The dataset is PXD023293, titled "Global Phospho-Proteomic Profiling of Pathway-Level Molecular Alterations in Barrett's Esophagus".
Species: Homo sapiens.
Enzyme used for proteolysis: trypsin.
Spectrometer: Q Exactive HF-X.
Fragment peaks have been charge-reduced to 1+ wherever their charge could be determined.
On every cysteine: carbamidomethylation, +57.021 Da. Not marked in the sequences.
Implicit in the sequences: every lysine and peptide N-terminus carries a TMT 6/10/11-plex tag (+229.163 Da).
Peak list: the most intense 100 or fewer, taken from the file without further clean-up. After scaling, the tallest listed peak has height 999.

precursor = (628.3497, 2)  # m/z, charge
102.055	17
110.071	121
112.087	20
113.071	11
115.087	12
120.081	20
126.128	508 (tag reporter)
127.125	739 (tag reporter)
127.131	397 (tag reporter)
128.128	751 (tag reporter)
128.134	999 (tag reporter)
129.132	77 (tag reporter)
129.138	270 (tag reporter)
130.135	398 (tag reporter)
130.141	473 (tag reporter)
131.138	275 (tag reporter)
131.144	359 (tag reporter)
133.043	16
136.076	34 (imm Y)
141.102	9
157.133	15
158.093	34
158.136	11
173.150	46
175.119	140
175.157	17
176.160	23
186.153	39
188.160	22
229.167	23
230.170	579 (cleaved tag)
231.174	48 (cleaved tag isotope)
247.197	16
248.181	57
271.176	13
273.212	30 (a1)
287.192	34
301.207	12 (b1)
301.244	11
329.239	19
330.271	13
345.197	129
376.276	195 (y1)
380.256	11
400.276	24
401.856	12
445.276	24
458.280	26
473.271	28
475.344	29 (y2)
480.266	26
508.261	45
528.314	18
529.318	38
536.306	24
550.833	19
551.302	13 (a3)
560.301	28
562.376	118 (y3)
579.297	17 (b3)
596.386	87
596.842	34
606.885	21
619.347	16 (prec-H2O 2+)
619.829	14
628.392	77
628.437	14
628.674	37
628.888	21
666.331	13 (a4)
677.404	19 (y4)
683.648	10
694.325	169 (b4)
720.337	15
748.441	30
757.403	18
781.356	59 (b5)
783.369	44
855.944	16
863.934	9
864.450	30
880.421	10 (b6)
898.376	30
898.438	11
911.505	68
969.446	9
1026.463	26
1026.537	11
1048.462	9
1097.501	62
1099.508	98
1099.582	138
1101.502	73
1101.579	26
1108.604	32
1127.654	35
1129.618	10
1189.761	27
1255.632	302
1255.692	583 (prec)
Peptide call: AYDDSVK (95%)
Molecular formula: C50[13C]8H92N10[15N]2O18 | Share of listed intensity explained: 73% | Bond coverage: 5 of 6 | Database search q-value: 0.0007 | Species: Homo sapiens | Residues whose order the peaks leave open: Y2-D3